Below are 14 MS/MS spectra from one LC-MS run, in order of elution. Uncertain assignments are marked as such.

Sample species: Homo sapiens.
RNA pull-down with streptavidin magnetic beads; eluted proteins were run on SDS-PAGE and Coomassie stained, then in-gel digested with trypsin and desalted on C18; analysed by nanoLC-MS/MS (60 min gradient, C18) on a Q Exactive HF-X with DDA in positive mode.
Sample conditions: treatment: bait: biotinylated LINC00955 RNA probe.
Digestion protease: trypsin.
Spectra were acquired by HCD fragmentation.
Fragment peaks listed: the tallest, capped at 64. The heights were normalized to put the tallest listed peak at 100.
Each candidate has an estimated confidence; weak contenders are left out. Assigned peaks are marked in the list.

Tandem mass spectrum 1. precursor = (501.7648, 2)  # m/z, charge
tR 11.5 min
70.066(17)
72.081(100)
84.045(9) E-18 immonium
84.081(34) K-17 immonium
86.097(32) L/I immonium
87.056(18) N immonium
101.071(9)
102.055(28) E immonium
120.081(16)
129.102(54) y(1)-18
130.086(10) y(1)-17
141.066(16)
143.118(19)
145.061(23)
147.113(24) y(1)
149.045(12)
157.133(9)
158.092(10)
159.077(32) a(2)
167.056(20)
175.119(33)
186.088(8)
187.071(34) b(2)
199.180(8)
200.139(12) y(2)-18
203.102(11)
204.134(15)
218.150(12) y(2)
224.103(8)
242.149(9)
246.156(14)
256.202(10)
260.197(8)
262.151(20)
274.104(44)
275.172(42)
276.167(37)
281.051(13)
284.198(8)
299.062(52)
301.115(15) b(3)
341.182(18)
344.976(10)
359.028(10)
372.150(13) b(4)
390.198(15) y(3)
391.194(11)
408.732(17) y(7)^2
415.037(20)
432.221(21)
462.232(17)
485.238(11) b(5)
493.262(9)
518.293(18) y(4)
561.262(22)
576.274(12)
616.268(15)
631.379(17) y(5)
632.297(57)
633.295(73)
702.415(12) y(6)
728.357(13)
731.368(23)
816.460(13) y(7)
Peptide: GENALKD(+57.02)AK
Match probability: 0.60
Alternative assignments: nothing close

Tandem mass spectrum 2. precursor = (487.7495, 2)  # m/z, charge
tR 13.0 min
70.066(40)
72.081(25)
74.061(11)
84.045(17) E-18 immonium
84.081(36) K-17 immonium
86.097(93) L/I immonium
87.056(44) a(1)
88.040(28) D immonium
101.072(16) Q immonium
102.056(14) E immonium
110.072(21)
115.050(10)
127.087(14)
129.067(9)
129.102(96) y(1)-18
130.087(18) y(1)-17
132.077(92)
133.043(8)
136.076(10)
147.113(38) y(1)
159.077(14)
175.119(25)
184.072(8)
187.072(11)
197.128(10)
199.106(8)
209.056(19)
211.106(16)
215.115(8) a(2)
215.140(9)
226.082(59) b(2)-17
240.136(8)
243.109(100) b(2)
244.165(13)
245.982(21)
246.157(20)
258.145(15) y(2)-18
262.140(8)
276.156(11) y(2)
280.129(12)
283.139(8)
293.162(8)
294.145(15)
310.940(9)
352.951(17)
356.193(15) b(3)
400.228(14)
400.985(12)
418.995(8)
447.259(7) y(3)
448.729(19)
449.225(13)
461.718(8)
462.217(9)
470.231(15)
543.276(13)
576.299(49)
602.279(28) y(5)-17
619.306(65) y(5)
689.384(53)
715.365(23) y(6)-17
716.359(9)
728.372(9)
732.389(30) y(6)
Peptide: NQIGDK(+43.01)EK
Match probability: 0.90
Alternative assignments: nothing close
Calculated monoisotopic mass: 973.4829 Da | Share of listed intensity explained: 51% | Backbone bonds with an ion: 5 of 7 | Taxon: Homo sapiens

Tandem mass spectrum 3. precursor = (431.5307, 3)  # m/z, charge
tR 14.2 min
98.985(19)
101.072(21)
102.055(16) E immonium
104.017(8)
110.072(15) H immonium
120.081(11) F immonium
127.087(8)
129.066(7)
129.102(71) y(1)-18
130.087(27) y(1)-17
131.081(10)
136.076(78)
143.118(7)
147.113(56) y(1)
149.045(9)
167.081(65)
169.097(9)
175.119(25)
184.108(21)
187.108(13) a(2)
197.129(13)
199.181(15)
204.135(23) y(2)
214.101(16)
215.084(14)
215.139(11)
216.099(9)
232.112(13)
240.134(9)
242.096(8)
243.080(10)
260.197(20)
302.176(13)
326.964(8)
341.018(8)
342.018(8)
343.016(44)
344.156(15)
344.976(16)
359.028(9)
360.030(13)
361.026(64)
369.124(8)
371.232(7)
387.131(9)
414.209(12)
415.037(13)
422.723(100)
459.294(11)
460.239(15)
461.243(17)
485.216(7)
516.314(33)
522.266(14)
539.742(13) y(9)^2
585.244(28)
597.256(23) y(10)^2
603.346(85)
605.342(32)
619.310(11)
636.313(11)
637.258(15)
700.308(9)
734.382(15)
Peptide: VDSFHESTE(+57.02)GK
Match probability: 0.15
Alternative assignments: VDSFHE(+57.02)STEGK (0.10); VDSFH(+57.02)ESTEGK (0.10)
The site of the modification is ambiguous.

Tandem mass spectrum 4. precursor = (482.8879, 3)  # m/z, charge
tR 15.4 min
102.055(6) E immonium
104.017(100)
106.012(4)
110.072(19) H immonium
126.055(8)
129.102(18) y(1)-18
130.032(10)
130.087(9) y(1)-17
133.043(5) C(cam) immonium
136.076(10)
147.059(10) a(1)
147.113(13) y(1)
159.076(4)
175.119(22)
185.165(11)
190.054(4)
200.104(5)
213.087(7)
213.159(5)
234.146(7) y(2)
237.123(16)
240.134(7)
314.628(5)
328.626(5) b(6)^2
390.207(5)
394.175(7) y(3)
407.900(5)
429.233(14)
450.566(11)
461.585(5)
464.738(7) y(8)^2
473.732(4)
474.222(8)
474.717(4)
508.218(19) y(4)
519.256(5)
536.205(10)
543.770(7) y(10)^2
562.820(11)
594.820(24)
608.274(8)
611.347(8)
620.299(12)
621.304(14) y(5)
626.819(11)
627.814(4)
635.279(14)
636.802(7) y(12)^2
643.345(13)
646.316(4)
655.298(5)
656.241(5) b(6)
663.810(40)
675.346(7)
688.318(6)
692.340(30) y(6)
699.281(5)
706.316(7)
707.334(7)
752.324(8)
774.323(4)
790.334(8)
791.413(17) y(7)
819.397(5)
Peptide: C(+71.04)GETGHVAINC(+57.02)SK
Match probability: 0.90
Alternative assignments: nothing close
Calculated monoisotopic mass: 1445.6391 Da | Share of listed intensity explained: 29% | Backbone bonds with an ion: 10 of 12 | Taxon: Homo sapiens

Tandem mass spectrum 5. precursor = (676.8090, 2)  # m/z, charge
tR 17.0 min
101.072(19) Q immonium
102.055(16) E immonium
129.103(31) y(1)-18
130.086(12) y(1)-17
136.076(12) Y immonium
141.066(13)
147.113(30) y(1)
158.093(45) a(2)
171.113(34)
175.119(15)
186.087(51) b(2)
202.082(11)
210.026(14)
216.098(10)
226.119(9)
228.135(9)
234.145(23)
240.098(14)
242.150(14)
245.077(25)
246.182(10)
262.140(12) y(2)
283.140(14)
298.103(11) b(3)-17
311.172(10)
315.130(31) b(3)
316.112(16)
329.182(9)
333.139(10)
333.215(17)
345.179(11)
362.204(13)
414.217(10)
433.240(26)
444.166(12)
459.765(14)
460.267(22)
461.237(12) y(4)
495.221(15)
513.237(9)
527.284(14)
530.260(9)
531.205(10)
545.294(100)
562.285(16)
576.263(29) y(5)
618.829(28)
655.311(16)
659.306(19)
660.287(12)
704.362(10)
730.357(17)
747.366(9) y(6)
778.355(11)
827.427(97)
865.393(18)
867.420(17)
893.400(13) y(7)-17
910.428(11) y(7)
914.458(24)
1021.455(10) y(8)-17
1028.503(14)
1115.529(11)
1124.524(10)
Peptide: NAEQYK(+43.01)DQADK
Match probability: 0.90
Alternative assignments: nothing close
Calculated monoisotopic mass: 1351.6004 Da | Share of listed intensity explained: 29% | Backbone bonds with an ion: 8 of 10 | Taxon: Homo sapiens

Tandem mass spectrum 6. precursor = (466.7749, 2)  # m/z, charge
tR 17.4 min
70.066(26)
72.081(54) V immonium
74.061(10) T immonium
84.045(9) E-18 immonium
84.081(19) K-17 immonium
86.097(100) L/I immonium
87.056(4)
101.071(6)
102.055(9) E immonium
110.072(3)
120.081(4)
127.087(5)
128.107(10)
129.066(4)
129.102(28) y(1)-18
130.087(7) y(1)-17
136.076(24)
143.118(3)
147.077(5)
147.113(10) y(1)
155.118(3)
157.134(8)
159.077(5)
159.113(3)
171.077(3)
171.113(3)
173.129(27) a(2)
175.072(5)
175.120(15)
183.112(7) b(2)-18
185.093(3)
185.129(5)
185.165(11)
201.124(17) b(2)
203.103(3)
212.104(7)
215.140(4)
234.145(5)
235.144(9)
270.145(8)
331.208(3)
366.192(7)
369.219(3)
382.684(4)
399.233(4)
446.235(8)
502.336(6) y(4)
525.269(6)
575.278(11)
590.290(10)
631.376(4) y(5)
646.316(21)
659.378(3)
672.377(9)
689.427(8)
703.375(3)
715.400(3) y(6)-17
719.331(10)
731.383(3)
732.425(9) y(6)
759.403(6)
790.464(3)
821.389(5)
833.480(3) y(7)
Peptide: VTTEAK(+43.01)LK
Match probability: 0.75
Alternative assignments: nothing close

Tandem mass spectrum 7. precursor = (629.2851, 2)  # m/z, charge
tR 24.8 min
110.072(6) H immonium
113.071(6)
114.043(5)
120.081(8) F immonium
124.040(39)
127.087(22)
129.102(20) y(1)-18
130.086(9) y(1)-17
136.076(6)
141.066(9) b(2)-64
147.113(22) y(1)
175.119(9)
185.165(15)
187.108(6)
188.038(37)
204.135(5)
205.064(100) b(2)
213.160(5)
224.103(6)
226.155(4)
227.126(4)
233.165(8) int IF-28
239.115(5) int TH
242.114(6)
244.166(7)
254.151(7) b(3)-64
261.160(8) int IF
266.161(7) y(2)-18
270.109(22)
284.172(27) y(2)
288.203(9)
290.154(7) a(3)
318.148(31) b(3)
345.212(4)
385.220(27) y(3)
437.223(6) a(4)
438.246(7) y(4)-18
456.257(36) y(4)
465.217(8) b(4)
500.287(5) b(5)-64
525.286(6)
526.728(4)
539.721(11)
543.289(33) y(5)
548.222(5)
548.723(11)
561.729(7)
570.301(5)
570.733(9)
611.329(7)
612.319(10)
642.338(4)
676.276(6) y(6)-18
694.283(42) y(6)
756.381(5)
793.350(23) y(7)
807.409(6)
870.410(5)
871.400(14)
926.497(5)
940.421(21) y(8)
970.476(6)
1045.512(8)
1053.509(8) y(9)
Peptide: GM(+15.99)IFVC(+47.98)SATHK
Match probability: 0.90
Alternative assignments: nothing close
Calculated monoisotopic mass: 1256.5529 Da | Share of listed intensity explained: 59% | Backbone bonds with an ion: 9 of 10 | Taxon: Homo sapiens

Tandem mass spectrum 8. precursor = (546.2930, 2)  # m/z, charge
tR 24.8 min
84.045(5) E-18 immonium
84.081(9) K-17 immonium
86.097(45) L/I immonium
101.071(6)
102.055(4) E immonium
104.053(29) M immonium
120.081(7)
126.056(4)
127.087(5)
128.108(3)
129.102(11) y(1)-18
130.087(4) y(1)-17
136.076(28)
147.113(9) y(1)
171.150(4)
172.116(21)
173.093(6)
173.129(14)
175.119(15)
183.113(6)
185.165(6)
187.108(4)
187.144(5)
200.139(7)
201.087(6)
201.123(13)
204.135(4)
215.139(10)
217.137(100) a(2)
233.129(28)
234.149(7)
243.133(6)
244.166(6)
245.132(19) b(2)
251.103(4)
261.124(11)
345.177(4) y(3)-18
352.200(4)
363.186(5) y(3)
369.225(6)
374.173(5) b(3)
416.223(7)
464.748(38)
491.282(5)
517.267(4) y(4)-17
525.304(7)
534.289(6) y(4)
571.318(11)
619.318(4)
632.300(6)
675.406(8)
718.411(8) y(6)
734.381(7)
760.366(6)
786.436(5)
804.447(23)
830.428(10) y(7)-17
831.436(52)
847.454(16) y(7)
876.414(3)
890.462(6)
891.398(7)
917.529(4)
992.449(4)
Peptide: MIEAIK(+43.01)ESK
Match probability: 0.90
Alternative assignments: nothing close
Calculated monoisotopic mass: 1090.5692 Da | Share of listed intensity explained: 40% | Backbone bonds with an ion: 5 of 8 | Taxon: Homo sapiens

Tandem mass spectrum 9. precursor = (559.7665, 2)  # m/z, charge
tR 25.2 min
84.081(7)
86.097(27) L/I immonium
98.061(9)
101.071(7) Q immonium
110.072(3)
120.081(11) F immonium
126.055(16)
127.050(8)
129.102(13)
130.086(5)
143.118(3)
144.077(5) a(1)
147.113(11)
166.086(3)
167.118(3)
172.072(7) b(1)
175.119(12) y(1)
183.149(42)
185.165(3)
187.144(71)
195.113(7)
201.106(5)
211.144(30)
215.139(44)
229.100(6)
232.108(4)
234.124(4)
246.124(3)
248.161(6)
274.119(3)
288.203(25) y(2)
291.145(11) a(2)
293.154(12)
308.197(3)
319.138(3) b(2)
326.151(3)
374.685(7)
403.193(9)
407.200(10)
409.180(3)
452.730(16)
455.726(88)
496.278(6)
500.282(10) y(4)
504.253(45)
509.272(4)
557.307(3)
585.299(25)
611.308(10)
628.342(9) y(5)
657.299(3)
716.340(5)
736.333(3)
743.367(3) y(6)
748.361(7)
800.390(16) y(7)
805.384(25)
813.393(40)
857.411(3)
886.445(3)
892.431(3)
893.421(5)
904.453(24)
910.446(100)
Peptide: (+57.02)-NFGDQPDIR
Match probability: 0.35
Alternative assignments: nothing close

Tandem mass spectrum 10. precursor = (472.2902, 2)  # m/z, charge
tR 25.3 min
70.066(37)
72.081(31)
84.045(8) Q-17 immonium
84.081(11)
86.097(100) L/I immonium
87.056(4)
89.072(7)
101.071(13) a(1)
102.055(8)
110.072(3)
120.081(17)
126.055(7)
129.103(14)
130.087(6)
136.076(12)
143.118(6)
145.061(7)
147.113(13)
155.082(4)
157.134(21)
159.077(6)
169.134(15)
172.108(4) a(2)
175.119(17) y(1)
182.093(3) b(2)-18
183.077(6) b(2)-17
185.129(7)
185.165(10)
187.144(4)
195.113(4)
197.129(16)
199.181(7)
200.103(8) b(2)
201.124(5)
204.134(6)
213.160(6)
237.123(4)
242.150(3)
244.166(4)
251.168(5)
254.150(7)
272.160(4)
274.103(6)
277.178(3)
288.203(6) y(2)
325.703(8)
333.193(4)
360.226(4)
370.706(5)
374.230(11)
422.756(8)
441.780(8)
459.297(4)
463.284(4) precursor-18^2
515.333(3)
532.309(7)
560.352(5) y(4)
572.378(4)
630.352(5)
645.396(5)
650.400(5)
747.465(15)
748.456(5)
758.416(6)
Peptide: QAALTK(+43.01)LR
Match probability: 0.65
Alternative assignments: VPPPPPIAR (0.15)
The fragments do not clearly separate these candidates.

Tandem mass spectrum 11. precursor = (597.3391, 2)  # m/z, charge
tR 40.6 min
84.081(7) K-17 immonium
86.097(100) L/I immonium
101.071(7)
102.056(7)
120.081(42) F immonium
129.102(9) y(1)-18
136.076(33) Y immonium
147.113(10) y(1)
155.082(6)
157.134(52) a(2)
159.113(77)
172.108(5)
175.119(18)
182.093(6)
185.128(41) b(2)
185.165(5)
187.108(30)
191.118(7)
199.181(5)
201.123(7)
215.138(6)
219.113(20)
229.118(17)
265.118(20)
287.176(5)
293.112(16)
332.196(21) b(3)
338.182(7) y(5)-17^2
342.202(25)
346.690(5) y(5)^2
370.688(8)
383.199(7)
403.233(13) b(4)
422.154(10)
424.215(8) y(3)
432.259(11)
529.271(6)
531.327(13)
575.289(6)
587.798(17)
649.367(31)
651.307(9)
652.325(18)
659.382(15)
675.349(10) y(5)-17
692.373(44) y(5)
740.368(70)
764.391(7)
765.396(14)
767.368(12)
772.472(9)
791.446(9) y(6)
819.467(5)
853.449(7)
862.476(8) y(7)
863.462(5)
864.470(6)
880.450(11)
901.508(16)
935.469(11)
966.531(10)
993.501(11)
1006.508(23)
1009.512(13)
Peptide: ALFAVPK(+43.01)NYK
Match probability: 0.90
Alternative assignments: nothing close
Calculated monoisotopic mass: 1192.6604 Da | Share of listed intensity explained: 38% | Backbone bonds with an ion: 6 of 9 | Taxon: Homo sapiens

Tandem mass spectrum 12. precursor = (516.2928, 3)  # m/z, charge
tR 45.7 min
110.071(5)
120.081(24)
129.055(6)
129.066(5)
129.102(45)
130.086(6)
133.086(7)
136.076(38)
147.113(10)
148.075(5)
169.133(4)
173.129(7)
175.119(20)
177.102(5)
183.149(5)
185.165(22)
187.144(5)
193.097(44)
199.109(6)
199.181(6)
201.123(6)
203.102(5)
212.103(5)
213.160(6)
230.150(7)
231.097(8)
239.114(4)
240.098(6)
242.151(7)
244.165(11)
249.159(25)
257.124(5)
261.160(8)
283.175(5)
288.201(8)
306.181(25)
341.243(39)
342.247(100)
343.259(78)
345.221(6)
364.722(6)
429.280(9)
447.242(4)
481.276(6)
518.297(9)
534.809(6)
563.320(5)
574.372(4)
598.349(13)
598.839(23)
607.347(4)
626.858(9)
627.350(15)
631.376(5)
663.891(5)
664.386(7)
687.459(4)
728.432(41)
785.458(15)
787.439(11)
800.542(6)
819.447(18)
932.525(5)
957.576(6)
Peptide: no reliable match

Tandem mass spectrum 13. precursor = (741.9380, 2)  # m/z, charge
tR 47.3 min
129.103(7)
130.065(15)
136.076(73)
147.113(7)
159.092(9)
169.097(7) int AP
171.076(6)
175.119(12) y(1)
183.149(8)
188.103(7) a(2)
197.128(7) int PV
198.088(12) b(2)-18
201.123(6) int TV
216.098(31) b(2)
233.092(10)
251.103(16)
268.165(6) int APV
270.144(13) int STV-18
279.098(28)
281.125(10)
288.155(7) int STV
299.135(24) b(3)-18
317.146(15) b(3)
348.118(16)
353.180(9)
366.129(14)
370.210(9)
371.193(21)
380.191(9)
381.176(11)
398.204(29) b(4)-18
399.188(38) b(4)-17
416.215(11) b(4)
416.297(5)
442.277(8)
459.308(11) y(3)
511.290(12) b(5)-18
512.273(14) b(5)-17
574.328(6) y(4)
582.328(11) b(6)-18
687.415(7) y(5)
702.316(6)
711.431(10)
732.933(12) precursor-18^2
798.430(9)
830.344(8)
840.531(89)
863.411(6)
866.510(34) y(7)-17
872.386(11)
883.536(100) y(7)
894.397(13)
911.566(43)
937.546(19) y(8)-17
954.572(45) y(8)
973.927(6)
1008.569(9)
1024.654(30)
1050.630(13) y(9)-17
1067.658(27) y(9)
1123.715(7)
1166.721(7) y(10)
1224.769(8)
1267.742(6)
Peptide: QSTVLAPVIDLK(+43.01)R
Match probability: 0.90
Alternative assignments: nothing close
Calculated monoisotopic mass: 1481.8566 Da | Share of listed intensity explained: 50% | Backbone bonds with an ion: 9 of 12 | Taxon: Homo sapiens

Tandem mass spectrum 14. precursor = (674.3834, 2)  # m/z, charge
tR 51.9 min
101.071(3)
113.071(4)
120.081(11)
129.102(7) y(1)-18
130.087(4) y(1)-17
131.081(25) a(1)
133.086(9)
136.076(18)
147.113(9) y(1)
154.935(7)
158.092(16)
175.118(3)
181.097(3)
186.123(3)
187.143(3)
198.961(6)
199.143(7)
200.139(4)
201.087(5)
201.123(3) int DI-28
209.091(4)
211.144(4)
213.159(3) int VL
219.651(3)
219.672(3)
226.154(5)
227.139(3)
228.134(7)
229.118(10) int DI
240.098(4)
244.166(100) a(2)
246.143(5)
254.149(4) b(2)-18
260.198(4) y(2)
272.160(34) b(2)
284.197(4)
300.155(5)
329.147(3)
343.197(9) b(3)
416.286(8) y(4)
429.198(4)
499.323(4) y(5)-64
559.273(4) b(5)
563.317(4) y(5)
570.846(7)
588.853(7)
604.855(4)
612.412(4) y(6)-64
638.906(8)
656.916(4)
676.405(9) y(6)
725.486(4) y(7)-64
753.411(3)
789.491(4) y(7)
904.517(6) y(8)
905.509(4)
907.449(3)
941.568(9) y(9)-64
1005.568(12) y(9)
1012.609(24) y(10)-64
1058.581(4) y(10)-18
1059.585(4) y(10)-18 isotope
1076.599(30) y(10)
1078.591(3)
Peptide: (+57.02)-TLATDILM(+15.99)GVLK
Match probability: 0.55
Alternative assignments: nothing close